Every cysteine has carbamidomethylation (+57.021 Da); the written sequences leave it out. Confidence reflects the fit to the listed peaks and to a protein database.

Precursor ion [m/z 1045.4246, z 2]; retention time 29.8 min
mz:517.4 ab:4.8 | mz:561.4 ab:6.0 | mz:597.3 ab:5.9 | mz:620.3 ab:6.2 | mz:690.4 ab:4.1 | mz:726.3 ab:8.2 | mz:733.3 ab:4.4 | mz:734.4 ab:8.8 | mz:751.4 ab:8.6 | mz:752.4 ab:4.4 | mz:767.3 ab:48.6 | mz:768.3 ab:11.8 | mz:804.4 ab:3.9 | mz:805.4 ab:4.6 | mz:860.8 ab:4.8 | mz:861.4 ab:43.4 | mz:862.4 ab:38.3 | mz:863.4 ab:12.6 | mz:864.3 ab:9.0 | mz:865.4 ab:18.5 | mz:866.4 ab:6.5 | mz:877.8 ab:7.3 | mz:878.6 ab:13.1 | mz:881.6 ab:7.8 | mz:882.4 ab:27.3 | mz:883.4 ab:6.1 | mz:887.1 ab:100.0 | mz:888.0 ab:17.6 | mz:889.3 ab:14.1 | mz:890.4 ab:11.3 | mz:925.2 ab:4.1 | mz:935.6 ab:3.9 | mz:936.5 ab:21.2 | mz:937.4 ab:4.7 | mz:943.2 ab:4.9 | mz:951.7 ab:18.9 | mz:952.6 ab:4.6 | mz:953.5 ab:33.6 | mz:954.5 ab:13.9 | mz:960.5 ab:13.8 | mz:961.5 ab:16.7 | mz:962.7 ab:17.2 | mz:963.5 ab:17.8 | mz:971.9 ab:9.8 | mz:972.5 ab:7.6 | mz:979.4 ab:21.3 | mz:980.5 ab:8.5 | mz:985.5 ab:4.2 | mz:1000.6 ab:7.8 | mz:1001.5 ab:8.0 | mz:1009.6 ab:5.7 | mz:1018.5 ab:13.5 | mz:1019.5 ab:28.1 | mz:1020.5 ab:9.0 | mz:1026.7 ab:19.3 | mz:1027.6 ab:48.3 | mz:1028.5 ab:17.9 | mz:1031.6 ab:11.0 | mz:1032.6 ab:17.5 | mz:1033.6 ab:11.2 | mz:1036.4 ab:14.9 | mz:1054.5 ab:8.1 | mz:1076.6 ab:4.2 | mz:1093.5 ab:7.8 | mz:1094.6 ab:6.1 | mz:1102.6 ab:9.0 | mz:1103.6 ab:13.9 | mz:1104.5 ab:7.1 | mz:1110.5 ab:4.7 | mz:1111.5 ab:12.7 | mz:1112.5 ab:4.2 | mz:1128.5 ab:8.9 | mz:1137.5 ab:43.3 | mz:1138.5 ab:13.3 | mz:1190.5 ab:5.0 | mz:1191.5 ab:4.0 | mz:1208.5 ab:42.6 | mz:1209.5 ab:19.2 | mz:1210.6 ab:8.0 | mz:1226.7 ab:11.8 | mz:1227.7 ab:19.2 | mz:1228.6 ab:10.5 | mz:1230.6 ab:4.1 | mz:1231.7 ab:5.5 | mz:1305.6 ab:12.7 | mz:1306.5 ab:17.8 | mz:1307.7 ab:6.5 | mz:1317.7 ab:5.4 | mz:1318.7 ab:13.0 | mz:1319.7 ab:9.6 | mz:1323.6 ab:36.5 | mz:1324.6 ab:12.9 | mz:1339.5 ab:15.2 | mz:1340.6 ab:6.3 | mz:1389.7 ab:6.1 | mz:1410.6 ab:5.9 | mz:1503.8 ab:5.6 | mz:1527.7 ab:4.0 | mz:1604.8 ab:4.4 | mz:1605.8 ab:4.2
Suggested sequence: QAHQNTAMATGPDPDDEYE
Confidence: secure, 99%
Mods: none
Elemental formula: C85H124N24O36S
Monoisotopic mass: 2088.8331 Da
Error: +0.8 ppm
Matched intensity: 38%
Cleavages seen: 7 of 18
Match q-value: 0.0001
From protein: ATP-dependent Clp protease ATP-binding subunit CLPT3, chloroplastic (CLPT3, A8ID95)
Taxon: Chlamydomonas reinhardtii
Neutral mass: 2088.835 Da
Residues whose order the peaks leave open: Q1-T6, P12-D13, P14-E19
Fragment matches: {"561.4": "b5-18", "733.3": "b7-18", "734.4": "b7-17", "751.4": "b7", "752.4": "b7 M+1", "767.3": "y6", "768.3": "y6 M+1", "865.4": "b8-17", "866.4": "b8-17 M+1", "882.4": "b8 or y7", "935.6": "b9-18", "936.5": "b9-17", "937.4": "b9-17 M+1", "953.5": "b9", "954.5": "b9 M+1", "979.4": "y8", "980.5": "y8 M+1", "1054.5": "b10", "1093.5": "b11-18", "1111.5": "b11", "1112.5": "b11 M+1", "1137.5": "y10", "1138.5": "y10 M+1", "1208.5": "y11", "1209.5": "y11 M+1", "1305.6": "b13-18", "1306.5": "b13-17", "1307.7": "b13-17 M+1", "1323.6": "b13", "1324.6": "b13 M+1", "1339.5": "y12", "1340.6": "y12 M+1", "1410.6": "y13"}

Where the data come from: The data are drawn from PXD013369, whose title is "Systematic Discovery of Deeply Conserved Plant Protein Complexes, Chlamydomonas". The sample material stems from Chlamydomonas reinhardtii. Digested with trypsin. Fragmentation method: CID. Expect fragment mass errors of up to 0.5 m/z.